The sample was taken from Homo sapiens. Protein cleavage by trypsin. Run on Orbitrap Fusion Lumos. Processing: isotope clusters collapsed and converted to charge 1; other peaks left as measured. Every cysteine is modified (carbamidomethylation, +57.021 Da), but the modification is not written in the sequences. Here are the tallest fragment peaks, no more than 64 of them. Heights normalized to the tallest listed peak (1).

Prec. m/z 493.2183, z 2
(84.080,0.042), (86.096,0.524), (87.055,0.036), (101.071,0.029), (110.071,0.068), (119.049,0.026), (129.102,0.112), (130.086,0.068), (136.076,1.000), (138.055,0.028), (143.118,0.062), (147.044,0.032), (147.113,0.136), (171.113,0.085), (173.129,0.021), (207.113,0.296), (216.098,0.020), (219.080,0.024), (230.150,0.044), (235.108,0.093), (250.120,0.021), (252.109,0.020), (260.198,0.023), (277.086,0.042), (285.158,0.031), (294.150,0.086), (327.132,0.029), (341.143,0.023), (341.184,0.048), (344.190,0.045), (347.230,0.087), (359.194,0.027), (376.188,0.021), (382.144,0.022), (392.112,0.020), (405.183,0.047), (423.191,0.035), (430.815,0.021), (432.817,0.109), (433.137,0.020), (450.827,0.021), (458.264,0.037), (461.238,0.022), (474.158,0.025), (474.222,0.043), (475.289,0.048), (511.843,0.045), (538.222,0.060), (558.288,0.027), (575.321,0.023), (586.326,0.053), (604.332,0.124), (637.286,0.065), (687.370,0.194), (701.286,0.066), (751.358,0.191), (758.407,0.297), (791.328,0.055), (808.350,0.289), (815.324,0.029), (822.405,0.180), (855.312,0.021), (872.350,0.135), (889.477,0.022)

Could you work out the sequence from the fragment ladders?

Precursor m/z 493.2183, charge 2+, neutral mass 984.422 Da.

From a start of water plus a proton (19.018), the y ions read from the C-terminal end:
y1 147.113: +128.095 = K
y2 294.150: +147.037 = M(+15.99)
y3 423.191: +129.041 = E
y4 538.222: +115.031 = D
y5 701.286: +163.064 = Y
y6 815.324: +114.038 = N
y7 872.350: +57.026 = G
Between the last y ion and the whole peptide (MH+): 113.08 = L/I

From the N-terminus, the b series, with one proton (1.007) as its origin:
b2 171.113: +170.106 = a mass that would fit A + V, or G + L/I
b3 285.158: +114.045 = N

LGNYDEM(ox)K matches; calculated mass 984.422 Da. Caveat: nothing in these steps tells L from I.

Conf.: very strong
Ions assigned: {"imm. K-NH3": 84.08, "imm. L/I": 86.10, "imm. N": 87.06, "y1-H2O": 129.10, "y1-NH3": 130.09, "imm. Y": 136.08, "a2": 143.12, "y1": 147.11, "b2": 171.11, "y2-CH4SO": 230.15, "internal-EM(ox)": 277.09, "b3": 285.16, "y2": 294.15, "y3-CH4SO": 359.19, "internal-DEM(ox)": 392.11, "y3-H2O": 405.18, "y3": 423.19, "y4-CH4SO": 474.22, "y4": 538.22, "y5-CH4SO": 637.29, "y5": 701.29, "y7-CH4SO": 808.35, "y6": 815.32, "y7-NH3": 855.31, "y7": 872.35}